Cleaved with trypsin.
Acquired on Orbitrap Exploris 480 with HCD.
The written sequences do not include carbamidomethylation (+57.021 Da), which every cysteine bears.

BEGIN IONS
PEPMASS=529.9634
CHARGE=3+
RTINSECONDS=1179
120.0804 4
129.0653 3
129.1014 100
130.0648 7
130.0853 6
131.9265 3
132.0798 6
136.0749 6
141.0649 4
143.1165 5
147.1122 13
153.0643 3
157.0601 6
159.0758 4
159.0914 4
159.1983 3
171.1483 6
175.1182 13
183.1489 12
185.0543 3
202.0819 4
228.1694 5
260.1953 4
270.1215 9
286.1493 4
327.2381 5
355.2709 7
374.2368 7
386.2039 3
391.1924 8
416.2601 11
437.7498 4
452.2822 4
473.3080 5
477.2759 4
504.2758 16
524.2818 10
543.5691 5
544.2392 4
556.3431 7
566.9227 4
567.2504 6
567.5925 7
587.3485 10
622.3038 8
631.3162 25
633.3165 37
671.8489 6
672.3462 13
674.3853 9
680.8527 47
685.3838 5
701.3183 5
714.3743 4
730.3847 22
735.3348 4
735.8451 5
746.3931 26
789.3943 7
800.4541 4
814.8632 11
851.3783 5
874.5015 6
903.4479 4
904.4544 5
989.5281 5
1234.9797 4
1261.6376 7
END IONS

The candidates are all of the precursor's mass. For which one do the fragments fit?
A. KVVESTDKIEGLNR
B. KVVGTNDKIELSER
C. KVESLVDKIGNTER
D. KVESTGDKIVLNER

B.

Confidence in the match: high
Peaks accounted for: {"y12^2": 680.8527, "y5": 633.3165, "y6": 746.3931, "y11^2": 631.3162, "y13^2": 730.3847, "y4": 504.2758, "y1": 175.1182, "y12-NH3^2": 672.3462, "precursor-NH3^3": 524.2818, "y3": 391.1924, "y11-H2O^2": 622.3038, "y11": 1261.6376, "y12-H2O^2": 671.8489, "y7": 874.5015, "b2": 228.1694, "b3": 327.2381, "y8": 989.5281, "int GT": 159.0758, "b7": 714.3743, "y7^2": 437.7498, "y2-H2O": 286.1493, "int GT-H2O": 141.0649}